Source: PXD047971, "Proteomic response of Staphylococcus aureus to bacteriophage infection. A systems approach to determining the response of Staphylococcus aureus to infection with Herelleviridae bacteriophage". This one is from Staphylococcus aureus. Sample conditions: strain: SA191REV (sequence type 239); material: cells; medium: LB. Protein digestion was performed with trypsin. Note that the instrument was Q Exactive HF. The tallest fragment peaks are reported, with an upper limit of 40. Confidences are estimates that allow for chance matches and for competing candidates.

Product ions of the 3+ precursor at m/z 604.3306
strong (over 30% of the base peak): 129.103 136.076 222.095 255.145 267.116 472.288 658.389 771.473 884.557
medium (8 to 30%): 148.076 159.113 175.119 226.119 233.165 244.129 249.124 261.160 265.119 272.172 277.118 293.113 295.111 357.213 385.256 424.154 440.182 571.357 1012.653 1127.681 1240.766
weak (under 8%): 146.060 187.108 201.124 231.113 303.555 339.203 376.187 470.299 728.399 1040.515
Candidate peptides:
* MYEFLDKLISVSLPR 0.99
Formula: C84H135N19O23S
Calculated monoisotopic mass: 1809.9699 Da
Precursor error: +0.0 ppm
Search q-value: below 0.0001
Explained peaks: 136.076 = immonium Y; 159.113 = internal-SV-CO; 175.119 = y_1; 187.108 = internal-SV; 201.124 = internal-IS; 233.165 = internal-FL-CO; 244.129 = internal-DK; 249.124 = internal-EF-CO; 255.145 = y_2-NH3; 261.160 = internal-FL; 265.119 = internal-YE-CO; 267.116 = a_2; 272.172 = y_2; 277.118 = internal-EF; 293.113 = internal-YE; 295.111 = b_2; 357.213 = internal-LDK; 376.187 = internal-FLD; 385.256 = y_3; 424.154 = b_3; 440.182 = internal-YEF; 470.299 = internal-LDKL; 472.288 = y_4; 571.357 = y_5; 658.389 = y_6; 771.473 = y_7; 884.557 = y_8; 1012.653 = y_9; 1040.515 = b_8; 1127.681 = y_10; 1240.766 = y_11